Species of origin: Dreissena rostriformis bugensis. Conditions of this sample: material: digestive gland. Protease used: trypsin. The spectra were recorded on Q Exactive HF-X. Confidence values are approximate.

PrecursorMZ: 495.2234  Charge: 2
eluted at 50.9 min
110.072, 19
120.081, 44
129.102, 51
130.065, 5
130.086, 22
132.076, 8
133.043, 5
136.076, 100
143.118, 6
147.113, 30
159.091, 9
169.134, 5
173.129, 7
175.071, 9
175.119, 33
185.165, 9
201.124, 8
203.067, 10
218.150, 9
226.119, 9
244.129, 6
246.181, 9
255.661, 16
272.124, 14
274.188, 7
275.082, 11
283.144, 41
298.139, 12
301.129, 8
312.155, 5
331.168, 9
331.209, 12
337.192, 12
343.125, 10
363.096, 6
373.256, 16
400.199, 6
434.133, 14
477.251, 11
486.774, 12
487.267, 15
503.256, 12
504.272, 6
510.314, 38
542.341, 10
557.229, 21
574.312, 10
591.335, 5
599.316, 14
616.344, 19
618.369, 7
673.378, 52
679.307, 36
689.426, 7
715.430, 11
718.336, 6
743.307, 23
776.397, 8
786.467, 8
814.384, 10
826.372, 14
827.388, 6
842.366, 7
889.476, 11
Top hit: YFSDC[Carbamidomethyl]AVK - 99%
PTMs: carbamidomethylation on C5
Chemical formula: C44H64N10O14S
Precursor error: -0.2 ppm
Matched intensity: 39%
Bond coverage: 5 of 7
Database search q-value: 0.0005
From protein: Uncharacterized protein (DPMN_097596, A0A9D4LBE4)
Location: 304-311
Neutral mass: 988.432 Da
Order not shown by the fragments: S3-D4, C5-A6
Fragment annotation: y1 (147.113), y2 (246.181), y4 (477.251), y6 (679.307), y7 (826.372), y1-H2O (129.102), y1-NH3 (130.086), a2 (283.144), int(SDC[Carbamidomethyl]) (363.096), int(SDC[Carbamidomethyl]A) (434.133), imm. F (120.081), imm. C(cam) (133.043), imm. Y (136.076)